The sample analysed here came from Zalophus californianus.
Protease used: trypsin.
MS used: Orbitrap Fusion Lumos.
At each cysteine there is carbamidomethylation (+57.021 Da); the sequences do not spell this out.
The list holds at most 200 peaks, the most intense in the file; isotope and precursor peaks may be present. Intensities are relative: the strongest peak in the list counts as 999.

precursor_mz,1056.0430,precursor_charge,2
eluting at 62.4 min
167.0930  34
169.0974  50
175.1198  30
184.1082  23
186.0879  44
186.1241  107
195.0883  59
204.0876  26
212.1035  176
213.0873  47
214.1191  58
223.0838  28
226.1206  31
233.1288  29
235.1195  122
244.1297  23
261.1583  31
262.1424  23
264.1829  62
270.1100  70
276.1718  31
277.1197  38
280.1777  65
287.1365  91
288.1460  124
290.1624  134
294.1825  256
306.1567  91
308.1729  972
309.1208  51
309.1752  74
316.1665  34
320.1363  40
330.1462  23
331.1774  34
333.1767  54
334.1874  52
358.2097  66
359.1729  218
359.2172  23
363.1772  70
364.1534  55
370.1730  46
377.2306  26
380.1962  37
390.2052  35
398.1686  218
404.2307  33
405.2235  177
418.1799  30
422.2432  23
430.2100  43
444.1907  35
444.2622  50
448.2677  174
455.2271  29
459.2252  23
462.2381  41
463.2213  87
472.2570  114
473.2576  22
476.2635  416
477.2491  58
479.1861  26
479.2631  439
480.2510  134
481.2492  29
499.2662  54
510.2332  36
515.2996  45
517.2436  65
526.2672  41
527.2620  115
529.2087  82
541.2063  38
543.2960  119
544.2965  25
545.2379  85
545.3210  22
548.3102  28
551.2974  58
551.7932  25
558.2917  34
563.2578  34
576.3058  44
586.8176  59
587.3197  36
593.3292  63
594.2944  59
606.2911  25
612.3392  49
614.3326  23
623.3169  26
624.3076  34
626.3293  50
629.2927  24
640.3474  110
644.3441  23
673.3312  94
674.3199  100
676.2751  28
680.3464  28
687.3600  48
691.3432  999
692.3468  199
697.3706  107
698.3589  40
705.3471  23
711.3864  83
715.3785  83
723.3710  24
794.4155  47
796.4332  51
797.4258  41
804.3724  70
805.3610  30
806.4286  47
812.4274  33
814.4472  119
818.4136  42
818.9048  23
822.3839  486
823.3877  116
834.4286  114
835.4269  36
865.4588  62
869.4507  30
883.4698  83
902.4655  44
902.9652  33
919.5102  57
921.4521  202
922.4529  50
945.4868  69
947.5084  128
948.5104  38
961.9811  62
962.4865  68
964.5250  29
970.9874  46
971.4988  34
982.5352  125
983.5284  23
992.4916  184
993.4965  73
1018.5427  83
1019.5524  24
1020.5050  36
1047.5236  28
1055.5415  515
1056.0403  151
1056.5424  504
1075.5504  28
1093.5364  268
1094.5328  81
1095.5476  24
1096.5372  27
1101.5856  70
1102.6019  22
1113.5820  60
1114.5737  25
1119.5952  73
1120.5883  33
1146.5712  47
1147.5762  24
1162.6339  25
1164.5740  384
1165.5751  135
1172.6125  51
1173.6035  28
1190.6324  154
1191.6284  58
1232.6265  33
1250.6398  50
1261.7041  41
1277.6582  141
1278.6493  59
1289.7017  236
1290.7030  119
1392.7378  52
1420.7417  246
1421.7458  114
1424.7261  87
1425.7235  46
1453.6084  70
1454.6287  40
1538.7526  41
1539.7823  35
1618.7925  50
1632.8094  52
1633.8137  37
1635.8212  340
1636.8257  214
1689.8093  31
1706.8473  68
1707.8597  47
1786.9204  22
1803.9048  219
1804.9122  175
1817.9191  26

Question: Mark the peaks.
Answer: 294.1825 y2, 422.2432 y3, 479.2631 y4, 594.2944 y5, 691.3432 y6, 822.3839 y7, 921.4521 y8, 992.4916 y9, 1093.5364 y10, 1164.5740 y11, 1277.6582 y12, 1424.7261 y13, 1538.7526 y14, 1635.8212 y15, 818.4136 y15^2, 1706.8473 y16, 1803.9048 y17, 902.4655 y17^2, 970.9874 y18^2, 308.1729 b3, 405.2235 b4, 476.2635 b5, 687.3600 b7, 834.4286 b8, 947.5084 b9, 1018.5427 b10, 1119.5952 b11, 1190.6324 b12, 1289.7017 b13, 1420.7417 b14, 1632.8094 b16, 1817.9191 b18, 276.1718 y2-H2O, 404.2307 y3-H2O, 462.2381 y4-NH3, 673.3312 y6-H2O, 674.3199 y6-NH3, 804.3724 y7-H2O, 805.3610 y7-NH3, 1146.5712 y11-H2O, 1618.7925 y15-NH3, 961.9811 y18-H2O^2, 290.1624 b3-H2O, 1101.5856 b11-H2O, 551.2974 b11-H2O^2, 1172.6125 b12-H2O, 586.8176 b12-H2O^2, 280.1777 a3, 377.2306 a4, 448.2677 a5, 806.4286 a8, 919.5102 a9, 1162.6339 a12, 1261.7041 a13, 1047.5236 prec-NH3^2, 1056.0403 prec^2, 167.0930 int. GH-CO, 169.0974 int. PA, 184.1082 int. PN-CO, 186.0879 int. GQ, 195.0883 int. GH, 212.1035 int. PN, 213.0873 int. PD, 226.1206 int. ATA-H2O, 235.1195 int. HP, 244.1297 int. ATA, 261.1583 int. FI, 270.1100 int. PDG, 306.1567 int. HPA, 359.1729 int. PNF, 363.1772 int. GHPA, 380.1962 int. PAPN, 398.1686 int. PDGQ, 430.2100 int. APNF, 472.2570 int. PNFI, 527.2620 int. PAPNF, 543.2960 int. PNFIA, 545.2379 int. PDGQF, 640.3474 int. PAPNFI, 644.3441 int. PNFIAT, 309.1752 b3 M+1, 473.2576 int. PNFI M+1, 544.2965 int. PNFIA M+1, 587.3197 b12-H2O^2 M+1, 692.3468 y6 M+1, 823.3877 y7 M+1, 835.4269 b8 M+1, 902.9652 y17^2 M+1, 922.4529 y8 M+1, 948.5104 b9 M+1, 962.4865 y18-H2O^2 M+1, 993.4965 y9 M+1, 1019.5524 b10 M+1, 1094.5328 y10 M+1, 1147.5762 y11-H2O M+1, 1165.5751 y11 M+1, 1191.6284 b12 M+1, 1290.7030 b13 M+1, 1421.7458 b14 M+1, 1425.7235 y13 M+1, 1633.8137 b16 M+1, 1636.8257 y15 M+1, 1707.8597 y16 M+1, 1804.9122 y17 M+1

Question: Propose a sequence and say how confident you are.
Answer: IGHPAPNFIATAVMPDGQFK
Estimated confidence: 99%
Other possibilities: nothing close

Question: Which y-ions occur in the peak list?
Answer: y2, y3, y4, y5, y6, y7, y8, y9, y10, y11, y12, y13, y14, y15, y16, y17 and y18.

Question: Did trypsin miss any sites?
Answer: No missed cleavages.